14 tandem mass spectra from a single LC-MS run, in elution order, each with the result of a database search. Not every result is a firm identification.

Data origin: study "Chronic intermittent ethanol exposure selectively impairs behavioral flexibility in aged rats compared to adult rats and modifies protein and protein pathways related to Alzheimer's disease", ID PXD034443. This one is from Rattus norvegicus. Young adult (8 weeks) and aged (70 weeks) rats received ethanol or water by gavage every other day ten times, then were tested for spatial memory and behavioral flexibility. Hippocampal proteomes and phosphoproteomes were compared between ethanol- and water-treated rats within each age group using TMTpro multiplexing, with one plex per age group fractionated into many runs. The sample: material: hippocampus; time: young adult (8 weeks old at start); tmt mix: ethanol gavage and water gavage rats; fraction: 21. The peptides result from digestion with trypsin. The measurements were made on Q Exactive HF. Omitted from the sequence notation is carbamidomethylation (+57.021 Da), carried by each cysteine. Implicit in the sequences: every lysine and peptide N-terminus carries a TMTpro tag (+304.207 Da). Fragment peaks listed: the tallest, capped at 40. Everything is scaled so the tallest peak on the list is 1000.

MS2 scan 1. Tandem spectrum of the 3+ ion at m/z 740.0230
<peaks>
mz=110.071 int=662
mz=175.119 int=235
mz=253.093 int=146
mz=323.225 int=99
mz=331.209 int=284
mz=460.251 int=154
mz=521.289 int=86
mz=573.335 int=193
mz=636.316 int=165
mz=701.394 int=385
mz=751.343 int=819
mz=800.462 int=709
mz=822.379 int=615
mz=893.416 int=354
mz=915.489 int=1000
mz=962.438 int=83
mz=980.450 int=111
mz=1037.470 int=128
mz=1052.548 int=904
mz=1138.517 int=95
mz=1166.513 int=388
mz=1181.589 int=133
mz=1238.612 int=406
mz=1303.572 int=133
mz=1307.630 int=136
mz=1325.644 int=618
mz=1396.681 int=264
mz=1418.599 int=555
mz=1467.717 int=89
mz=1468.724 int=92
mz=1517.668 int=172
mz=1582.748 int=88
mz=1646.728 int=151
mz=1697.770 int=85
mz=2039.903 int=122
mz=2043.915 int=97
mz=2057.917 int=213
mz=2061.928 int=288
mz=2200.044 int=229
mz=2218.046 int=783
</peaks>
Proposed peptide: SEDDAASGEHDVQIEGVR, probability 99%
Intensity explained: 90%; Cleavages seen: 15 of 17; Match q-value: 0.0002; From protein: Synaptic vesicle 2-related protein (Svop, Q9Z2I7); Location: 25-42
Peak identities:
110.071 → Imm-H
175.119 → y1
253.093 → internal-HD
331.209 → y3
460.251 → y4
521.289 → b2
573.335 → y5
636.316 → b3
701.394 → y6
751.343 → b4
800.462 → y7
822.379 → b5
893.416 → b6
915.489 → y8
962.438 → b7-H2O
980.450 → b7
1037.470 → b8
1052.548 → y9
1138.517 → a9
1166.513 → b9
1181.589 → y10
1238.612 → y11
1303.572 → b10
1307.630 → y12-H2O
1325.644 → y12
1396.681 → y13
1418.599 → b11
1467.717 → y14
1468.724 → y14 isotope
1517.668 → b12
1582.748 → y15
1697.770 → y16
2218.046 → parent

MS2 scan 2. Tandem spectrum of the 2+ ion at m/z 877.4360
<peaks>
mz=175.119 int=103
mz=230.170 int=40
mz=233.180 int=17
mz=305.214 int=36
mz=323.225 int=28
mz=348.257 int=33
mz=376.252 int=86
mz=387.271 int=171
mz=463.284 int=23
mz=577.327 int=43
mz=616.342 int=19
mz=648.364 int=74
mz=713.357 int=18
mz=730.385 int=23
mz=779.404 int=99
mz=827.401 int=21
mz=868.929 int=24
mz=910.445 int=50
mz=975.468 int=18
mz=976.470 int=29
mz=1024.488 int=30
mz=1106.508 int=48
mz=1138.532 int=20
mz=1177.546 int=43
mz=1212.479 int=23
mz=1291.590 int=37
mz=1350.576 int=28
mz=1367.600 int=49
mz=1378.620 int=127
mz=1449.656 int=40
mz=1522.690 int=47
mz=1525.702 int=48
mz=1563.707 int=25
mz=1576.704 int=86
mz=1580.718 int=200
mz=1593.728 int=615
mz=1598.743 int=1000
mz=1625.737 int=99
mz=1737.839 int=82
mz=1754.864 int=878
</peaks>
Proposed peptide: ASNAMMNNNDLVR, probability 99%
Intensity explained: 27%; Cleavages seen: 10 of 12; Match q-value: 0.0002; From protein: Tropomodulin-1 (Tmod1, P70567); Location: 328-340
Peak identities:
175.119 → y1
305.214 → whole tag
348.257 → a1
376.252 → b1
387.271 → y3
463.284 → b2
577.327 → b3
616.342 → y5
648.364 → b4
713.357 → y6-NH3
730.385 → y6
779.404 → b5
827.401 → y7-NH3
868.929 → parent-NH3 2+
910.445 → b6
975.468 → y8
1024.488 → b7
1106.508 → y9
1138.532 → b8
1177.546 → y10
1291.590 → y11
1350.576 → b10-NH3
1367.600 → b10
1378.620 → y12

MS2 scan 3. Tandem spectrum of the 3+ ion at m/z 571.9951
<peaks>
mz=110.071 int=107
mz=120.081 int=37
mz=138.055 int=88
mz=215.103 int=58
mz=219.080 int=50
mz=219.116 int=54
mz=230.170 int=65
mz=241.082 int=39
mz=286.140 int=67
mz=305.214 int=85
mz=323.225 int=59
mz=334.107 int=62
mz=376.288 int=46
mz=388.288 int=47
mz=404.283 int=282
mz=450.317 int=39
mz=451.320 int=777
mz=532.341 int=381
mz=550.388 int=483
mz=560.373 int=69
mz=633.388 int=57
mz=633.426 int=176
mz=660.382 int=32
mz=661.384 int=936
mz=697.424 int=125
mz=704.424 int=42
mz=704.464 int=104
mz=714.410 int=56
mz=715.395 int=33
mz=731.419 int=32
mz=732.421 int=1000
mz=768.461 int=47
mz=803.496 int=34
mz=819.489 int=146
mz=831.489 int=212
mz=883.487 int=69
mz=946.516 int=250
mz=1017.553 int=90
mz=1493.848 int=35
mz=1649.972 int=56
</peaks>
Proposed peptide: VQEAVDAM(+15.99)VK, probability 99%
Intensity explained: 88%; Cleavages seen: 9 of 9; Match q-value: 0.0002; From protein: Protein FAM136A (Fam136a, B0BN94); Location: 9-18
Peak identities:
215.103 → internal-VD
219.080 → internal-AM(+15.99)
286.140 → internal-AVD
305.214 → whole tag
334.107 → internal-DAM(+15.99)
376.288 → a1
404.283 → b1
451.320 → y1
532.341 → b2
550.388 → y2
633.388 → a3
633.426 → y3-CH4SO
661.384 → b3
697.424 → y3
704.424 → a4
704.464 → y4-CH4SO
714.410 → b4-H2O
715.395 → b4-NH3
732.421 → b4
768.461 → y4
803.496 → a5
819.489 → y5-CH4SO
831.489 → b5
883.487 → y5
946.516 → b6
1017.553 → b7

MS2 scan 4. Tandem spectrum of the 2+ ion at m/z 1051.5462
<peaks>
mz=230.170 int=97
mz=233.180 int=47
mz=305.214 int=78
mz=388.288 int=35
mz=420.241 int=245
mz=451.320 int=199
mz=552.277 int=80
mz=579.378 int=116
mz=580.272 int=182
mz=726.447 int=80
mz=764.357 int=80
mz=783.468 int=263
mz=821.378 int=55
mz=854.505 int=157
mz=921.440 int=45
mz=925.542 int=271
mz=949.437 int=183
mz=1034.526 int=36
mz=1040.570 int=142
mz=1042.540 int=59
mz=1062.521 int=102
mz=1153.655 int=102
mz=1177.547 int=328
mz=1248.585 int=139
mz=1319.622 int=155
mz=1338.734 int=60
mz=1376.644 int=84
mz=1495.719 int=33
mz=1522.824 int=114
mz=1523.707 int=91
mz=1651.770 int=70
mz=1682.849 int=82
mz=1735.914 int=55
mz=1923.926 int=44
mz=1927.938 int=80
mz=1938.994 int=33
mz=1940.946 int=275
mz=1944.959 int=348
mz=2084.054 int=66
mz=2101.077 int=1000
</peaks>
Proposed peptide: DCPSGQLDAAGFQK, probability 99%
Intensity explained: 64%; Cleavages seen: 12 of 13; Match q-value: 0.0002; From protein: Neuronal calcium sensor 1 (Ncs1, P62168); Location: 37-50
Peak identities:
305.214 → whole tag
420.241 → b1
451.320 → y1
552.277 → a2
579.378 → y2
580.272 → b2
726.447 → y3
764.357 → b4
783.468 → y4
821.378 → b5
854.505 → y5
921.440 → a6
925.542 → y6
949.437 → b6
1034.526 → a7
1040.570 → y7
1042.540 → parent-H2O 2+
1062.521 → b7
1153.655 → y8
1177.547 → b8
1248.585 → b9
1319.622 → b10
1338.734 → y10
1376.644 → b11
1495.719 → a12
1522.824 → y12
1523.707 → b12
1651.770 → b13
1682.849 → y13

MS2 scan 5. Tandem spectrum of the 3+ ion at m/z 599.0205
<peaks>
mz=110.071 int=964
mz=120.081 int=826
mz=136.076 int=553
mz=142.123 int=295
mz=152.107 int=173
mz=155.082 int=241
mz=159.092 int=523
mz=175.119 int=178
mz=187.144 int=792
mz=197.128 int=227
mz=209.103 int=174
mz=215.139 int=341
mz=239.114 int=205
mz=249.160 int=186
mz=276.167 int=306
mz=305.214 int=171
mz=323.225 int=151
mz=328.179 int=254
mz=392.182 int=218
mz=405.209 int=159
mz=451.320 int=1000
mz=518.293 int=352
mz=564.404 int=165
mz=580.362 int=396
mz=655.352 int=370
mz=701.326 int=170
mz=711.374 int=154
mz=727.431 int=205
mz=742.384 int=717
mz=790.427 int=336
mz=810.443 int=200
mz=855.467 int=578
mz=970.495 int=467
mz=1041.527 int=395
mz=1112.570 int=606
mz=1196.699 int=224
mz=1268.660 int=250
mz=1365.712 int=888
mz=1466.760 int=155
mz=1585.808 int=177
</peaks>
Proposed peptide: QLEDLEAQLK, probability 75%
Peak identities:
305.214 → whole tag
451.320 → y1
564.404 → y2
790.427 → b4

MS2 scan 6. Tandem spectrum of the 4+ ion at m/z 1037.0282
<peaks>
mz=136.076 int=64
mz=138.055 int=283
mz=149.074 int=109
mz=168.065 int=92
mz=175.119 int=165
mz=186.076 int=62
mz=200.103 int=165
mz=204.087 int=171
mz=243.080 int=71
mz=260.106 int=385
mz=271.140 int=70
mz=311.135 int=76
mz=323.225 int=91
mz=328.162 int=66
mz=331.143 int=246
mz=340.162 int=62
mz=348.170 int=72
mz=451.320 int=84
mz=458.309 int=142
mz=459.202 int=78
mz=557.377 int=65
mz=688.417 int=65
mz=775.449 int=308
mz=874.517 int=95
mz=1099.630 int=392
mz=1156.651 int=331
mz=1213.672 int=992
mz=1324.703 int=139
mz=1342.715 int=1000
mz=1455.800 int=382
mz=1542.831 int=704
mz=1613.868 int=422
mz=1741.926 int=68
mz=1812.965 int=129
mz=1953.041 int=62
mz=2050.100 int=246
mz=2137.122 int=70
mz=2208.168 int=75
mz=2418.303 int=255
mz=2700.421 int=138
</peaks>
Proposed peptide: SPSSYSSDELSPGEPLASPPWAPLGAPERPEHLLNR, probability 60%
Peak identities:
136.076 → Imm-Y
175.119 → y1
1953.041 → y17
2050.100 → y18
2137.122 → y19
2208.168 → y20
2418.303 → y22

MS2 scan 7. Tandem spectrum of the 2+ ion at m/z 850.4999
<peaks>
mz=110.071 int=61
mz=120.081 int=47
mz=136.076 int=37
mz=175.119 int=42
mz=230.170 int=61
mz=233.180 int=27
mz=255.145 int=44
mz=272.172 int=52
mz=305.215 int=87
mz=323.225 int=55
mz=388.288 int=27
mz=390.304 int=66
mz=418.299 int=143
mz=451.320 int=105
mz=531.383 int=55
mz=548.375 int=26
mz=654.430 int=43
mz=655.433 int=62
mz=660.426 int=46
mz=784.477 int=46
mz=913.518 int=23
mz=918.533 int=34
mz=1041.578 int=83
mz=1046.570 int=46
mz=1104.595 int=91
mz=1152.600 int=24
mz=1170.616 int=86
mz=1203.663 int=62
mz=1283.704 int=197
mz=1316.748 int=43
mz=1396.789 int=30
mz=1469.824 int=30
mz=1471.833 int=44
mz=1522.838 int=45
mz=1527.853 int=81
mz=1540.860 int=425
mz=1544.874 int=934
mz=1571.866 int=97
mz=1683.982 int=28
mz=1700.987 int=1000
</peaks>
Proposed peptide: ILEQEEGVLLPR, probability 90%
Intensity explained: 14%; Cleavages seen: 6 of 11; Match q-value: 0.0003; From protein: 5-oxoprolinase (Oplah, P97608); Location: 54-65
Peak identities:
175.119 → y1
255.145 → y2-NH3
272.172 → y2
305.215 → whole tag
390.304 → a1
418.299 → b1
531.383 → b2
654.430 → y6
660.426 → b3
1046.570 → b6
1152.600 → y10-NH3

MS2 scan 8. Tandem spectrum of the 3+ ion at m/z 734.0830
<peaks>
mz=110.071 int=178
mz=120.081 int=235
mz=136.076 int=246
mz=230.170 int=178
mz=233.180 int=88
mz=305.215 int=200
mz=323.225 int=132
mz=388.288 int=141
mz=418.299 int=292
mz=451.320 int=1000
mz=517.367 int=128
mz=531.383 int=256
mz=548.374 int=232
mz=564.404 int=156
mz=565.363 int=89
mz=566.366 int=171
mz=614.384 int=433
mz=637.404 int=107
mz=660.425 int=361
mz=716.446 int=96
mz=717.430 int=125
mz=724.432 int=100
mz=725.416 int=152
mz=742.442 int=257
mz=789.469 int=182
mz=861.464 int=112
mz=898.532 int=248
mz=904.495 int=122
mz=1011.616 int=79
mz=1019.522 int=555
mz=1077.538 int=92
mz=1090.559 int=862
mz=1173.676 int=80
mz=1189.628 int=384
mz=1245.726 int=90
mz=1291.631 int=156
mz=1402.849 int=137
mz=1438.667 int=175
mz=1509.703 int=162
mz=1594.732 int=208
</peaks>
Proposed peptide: LLEEDDAVIGVQYK, probability 99%
Intensity explained: 64%; Cleavages seen: 12 of 13; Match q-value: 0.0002; From protein: Squalene monooxygenase (Sqle, P52020); Location: 252-265
Peak identities:
136.076 → Imm-Y
305.215 → whole tag
418.299 → b1
451.320 → y1
531.383 → b2
614.384 → y2
660.425 → b3
724.432 → y3-H2O
725.416 → y3-NH3
742.442 → y3
789.469 → b4
898.532 → y5
904.495 → b5
1011.616 → y6
1019.522 → b6
1090.559 → b7
1189.628 → b8

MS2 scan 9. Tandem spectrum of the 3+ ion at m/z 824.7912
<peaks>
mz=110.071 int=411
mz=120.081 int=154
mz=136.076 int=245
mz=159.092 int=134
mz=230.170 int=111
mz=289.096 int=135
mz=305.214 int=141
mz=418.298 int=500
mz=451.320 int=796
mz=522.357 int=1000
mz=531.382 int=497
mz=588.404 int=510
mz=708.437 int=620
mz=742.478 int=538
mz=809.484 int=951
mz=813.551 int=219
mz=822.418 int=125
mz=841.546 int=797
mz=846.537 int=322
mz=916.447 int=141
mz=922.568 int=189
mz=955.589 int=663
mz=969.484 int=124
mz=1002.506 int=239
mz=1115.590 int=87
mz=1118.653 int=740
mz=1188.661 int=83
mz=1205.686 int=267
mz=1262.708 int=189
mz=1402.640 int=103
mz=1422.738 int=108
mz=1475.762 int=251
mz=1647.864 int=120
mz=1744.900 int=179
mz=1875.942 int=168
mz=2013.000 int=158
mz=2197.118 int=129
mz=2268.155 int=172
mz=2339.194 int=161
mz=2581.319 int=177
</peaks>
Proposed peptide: LLGPGVNYSGCQITWAK, probability 99%
Intensity explained: 74%; Cleavages seen: 15 of 16; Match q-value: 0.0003; From protein: Signal transducer and activator of transcription 3 (Stat3, P52631); Location: 532-548
Peak identities:
136.076 → Imm-Y
159.092 → Imm-W
289.096 → internal-CQ
305.214 → whole tag
418.298 → b1
451.320 → y1
522.357 → y2
531.382 → b2
588.404 → b3
708.437 → y3
742.478 → b5
809.484 → y4
813.551 → a6
841.546 → b6
922.568 → y5
955.589 → b7
1118.653 → b8
1188.661 → b9-NH3
1205.686 → b9
1262.708 → b10
1422.738 → b11

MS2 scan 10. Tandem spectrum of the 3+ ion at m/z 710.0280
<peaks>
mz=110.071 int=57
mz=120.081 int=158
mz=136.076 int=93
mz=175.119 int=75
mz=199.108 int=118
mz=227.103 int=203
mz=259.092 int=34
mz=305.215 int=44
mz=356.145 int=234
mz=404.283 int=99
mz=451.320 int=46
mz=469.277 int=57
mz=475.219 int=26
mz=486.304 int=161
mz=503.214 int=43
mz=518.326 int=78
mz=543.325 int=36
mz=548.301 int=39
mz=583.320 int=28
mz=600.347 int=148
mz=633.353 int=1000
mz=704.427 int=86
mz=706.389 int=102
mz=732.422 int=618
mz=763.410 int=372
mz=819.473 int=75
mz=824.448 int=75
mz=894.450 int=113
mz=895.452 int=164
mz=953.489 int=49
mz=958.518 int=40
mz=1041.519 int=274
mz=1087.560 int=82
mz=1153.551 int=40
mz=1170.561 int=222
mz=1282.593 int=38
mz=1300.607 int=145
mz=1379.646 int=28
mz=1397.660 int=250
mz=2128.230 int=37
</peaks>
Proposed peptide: VNDVPEEFMYNPLTR, probability 99%
Intensity explained: 78%; Cleavages seen: 11 of 14; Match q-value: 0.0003; From protein: SEC24 homolog A, COPII coat complex component (Sec24a, D3ZZA8); Location: 454-468
Peak identities:
120.081 → Imm-F
136.076 → Imm-Y
175.119 → y1
199.108 → internal-PE-CO
227.103 → internal-PE
259.092 → internal-EE
305.215 → whole tag
356.145 → internal-PEE
404.283 → b1
469.277 → y4-NH3
486.304 → y4
503.214 → internal-PEEF
518.326 → b2
583.320 → y5-NH3
600.347 → y5
633.353 → b3
704.427 → a4
732.422 → b4
763.410 → y6
894.450 → y7
958.518 → b6
1041.519 → y8
1087.560 → b7
1170.561 → y9

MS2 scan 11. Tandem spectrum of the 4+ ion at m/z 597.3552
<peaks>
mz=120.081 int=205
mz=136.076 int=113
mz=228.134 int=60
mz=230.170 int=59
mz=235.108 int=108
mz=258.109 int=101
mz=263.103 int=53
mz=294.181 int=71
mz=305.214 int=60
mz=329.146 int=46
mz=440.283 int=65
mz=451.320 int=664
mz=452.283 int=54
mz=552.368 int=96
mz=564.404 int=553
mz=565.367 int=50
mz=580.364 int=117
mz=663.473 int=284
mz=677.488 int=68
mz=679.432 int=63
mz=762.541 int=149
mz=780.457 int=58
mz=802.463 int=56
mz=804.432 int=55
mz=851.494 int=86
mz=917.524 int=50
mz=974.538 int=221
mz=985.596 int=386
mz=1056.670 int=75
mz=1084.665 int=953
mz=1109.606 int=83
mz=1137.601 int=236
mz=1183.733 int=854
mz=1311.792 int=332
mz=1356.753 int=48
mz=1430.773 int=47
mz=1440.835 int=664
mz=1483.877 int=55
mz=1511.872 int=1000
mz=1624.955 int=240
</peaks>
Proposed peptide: FLTNAYSPVQQGVIIK, probability 90%
Intensity explained: 22%; Cleavages seen: 7 of 15; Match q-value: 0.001; From protein: PiggyBac transposable element derived 5 (Pgbd5, D3ZSZ4); Location: 413-428
Peak identities:
120.081 → Imm-F
136.076 → Imm-Y
305.214 → whole tag
451.320 → y1
452.283 → b1
564.404 → y2
565.367 → b2
677.488 → y3
780.457 → b4
851.494 → b5

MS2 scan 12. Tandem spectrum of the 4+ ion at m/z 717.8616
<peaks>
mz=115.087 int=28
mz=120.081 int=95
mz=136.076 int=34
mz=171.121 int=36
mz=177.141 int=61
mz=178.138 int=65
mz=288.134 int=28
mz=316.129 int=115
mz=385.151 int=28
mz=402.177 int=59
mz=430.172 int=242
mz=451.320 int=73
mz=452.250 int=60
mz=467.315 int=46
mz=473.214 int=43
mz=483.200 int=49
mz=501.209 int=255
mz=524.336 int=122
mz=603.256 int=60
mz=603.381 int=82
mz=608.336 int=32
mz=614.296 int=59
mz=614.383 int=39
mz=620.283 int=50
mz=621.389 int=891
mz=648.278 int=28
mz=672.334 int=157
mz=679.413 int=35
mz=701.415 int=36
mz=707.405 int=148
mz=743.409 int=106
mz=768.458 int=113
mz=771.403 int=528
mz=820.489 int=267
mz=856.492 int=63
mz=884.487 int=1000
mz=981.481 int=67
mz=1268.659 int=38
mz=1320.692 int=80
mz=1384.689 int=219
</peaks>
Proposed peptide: ASSQSTDPLEAMAMGSVEASYK, probability 60%
Peak identities:
136.076 → Imm-Y
451.320 → y1
614.383 → y2
701.415 → y3
981.481 → b7

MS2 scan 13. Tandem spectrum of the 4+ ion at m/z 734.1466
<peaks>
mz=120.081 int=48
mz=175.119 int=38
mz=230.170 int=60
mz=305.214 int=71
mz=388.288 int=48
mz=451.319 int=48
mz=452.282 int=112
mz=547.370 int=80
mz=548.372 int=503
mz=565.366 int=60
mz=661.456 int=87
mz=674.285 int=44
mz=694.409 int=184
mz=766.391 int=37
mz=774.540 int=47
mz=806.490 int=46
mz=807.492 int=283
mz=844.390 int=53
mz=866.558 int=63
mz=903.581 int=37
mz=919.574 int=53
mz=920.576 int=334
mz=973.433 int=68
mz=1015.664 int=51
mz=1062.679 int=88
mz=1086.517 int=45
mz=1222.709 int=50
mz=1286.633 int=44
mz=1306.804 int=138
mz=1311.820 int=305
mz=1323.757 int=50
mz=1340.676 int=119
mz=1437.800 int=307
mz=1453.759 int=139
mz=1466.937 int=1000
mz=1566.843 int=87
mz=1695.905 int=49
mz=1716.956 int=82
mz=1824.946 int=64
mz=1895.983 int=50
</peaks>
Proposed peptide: EKPVCTNPLSILEAVMAHCR, probability 99%
Intensity explained: 20%; Cleavages seen: 11 of 19; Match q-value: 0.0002; From protein: Cortactin-binding protein 2 (Cttnbp2, Q2IBD4); Location: 99-118
Peak identities:
175.119 → y1
305.214 → whole tag
674.285 → y5
844.390 → y7
866.558 → b2
973.433 → y8
1062.679 → b4
1086.517 → y9
1222.709 → b5
1286.633 → y11
1323.757 → b6
1437.800 → b7
1716.956 → b10-H2O

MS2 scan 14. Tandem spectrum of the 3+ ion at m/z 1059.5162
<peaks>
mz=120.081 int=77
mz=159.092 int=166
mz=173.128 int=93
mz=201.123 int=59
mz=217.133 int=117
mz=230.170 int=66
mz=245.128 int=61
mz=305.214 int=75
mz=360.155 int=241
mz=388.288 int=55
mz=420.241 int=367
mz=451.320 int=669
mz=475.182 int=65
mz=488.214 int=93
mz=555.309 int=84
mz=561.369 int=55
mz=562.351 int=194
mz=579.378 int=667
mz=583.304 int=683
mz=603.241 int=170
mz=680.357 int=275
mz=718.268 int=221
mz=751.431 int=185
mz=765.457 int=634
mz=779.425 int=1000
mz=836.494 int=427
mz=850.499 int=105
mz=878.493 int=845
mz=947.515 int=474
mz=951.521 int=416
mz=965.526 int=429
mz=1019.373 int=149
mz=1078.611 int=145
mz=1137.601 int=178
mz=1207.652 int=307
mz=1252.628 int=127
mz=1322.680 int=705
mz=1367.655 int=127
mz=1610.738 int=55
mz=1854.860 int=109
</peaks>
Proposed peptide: DYPVVSIEDPFDQDDWDAWQK, probability 99%
Intensity explained: 98%; Cleavages seen: 18 of 20; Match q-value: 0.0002
Peak identities:
120.081 → Imm-F
159.092 → Imm-W
173.128 → internal-SI-CO
201.123 → internal-SI
217.133 → internal-PF-CO
245.128 → internal-PF
305.214 → whole tag
360.155 → internal-DPF
420.241 → b1
451.320 → y1
475.182 → internal-DPFD
488.214 → internal-PFDQ
555.309 → a2
561.369 → y2-H2O
562.351 → y2-NH3
579.378 → y2
583.304 → b2
603.241 → internal-PFDQD
680.357 → b3
718.268 → internal-PFDQDD
751.431 → a4
765.457 → y3
779.425 → b4
836.494 → y4
850.499 → a5
878.493 → b5
947.515 → b6-H2O
951.521 → y5
965.526 → b6
1078.611 → b7
1137.601 → y6
1207.652 → b8
1252.628 → y7
1322.680 → b9
1367.655 → y8
1610.738 → y10
1854.860 → y12